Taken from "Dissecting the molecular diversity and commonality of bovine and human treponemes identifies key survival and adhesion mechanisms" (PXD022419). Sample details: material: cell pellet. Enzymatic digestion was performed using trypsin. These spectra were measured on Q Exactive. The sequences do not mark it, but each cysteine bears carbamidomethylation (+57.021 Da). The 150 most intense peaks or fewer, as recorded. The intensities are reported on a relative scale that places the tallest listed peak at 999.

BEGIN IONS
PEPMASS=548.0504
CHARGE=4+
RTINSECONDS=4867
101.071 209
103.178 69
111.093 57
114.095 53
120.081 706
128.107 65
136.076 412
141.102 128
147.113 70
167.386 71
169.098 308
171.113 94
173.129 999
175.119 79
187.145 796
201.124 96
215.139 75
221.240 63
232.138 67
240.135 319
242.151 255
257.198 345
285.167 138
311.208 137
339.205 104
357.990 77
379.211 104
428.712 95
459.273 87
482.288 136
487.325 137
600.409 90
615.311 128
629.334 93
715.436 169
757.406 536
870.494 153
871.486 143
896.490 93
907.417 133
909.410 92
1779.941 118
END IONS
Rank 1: TVDSLKGQYDVLIGAFHLGR, 90%
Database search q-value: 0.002
Protein: 2',3'-cyclic-nucleotide 2'-phosphodiesterase/3'-nucleotidase (HMPREF9195_00555, A0AA87TFS9)
Precursor neutral mass: 2188.172 Da
Peak labels:
101.071 → imm. Q
120.081 → imm. F
136.076 → imm. Y
171.113 → IG internal
173.129 → a2
175.119 → y1
201.124 → b2
232.138 → y2
242.151 → IGA internal
379.211 → y7++
482.288 → y4
757.406 → y7
870.494 → y8